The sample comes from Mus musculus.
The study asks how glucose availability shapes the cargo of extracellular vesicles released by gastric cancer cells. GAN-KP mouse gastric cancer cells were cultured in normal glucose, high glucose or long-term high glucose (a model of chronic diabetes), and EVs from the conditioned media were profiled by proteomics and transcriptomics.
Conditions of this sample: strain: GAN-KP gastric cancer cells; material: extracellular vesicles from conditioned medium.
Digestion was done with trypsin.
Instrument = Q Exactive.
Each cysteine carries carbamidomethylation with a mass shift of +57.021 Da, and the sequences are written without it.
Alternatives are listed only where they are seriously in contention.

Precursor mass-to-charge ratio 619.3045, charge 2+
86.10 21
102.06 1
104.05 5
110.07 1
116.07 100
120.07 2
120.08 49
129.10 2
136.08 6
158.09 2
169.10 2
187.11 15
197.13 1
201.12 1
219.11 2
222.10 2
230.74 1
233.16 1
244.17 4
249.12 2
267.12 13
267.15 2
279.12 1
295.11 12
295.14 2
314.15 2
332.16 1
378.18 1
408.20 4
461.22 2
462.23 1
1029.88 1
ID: MYIFFTTFAP
Confidence in the match: 0.90
Also possible: none found
Modified residues: none; Monoisotopic mass: 1236.5889 Da; Precursor mass error: +4.5 ppm; Bond coverage: 4 of 9; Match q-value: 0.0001; Protein's organism: Mus musculus; Residues whose order the peaks leave open: M1-Y2, F4-F8
What each peak is:
116.07 → y1
187.11 → y2
295.11 → b2
408.20 → b3
169.10 → y2-H2O
267.12 → a2
219.11 → int. FA
249.12 → int. FT
267.15 → int. FF-CO
295.14 → int. FF
86.10 → immonium L/I
104.05 → immonium M
120.08 → immonium F
136.08 → immonium Y